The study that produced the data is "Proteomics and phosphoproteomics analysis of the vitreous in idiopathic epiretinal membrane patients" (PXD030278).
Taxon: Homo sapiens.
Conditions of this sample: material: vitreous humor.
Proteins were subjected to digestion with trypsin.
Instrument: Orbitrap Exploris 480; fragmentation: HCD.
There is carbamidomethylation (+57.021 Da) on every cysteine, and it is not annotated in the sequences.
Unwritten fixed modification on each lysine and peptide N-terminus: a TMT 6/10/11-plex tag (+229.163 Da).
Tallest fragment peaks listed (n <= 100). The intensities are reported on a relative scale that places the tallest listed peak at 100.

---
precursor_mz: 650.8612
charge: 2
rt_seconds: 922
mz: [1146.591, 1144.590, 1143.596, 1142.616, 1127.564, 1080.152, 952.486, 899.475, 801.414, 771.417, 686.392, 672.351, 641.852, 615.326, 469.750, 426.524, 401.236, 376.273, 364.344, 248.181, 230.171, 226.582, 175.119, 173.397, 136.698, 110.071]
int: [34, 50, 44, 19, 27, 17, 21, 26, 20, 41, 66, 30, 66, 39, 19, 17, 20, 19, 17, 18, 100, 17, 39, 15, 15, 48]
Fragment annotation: y1+ (175.119) | y6+ (686.392) | y7+ (801.414) | b2+ (401.236) | b4+ (615.326) | b5+ (672.351) | b6+ (771.417) | b7+ (899.475) | prec-H2O++ (641.852) | whole tag (230.171)
First choice: GNVDGVQINR (99%)
Modified residues: only the fixed ones; Calculated monoisotopic mass: 1299.7098 Da; Precursor mass error: -1.5 ppm; Intensity explained: 53%; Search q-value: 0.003; Protein: Neutral ceramidase (ASAH2, Q9NR71); Residues: 248-257; Observed mass: 1299.708 Da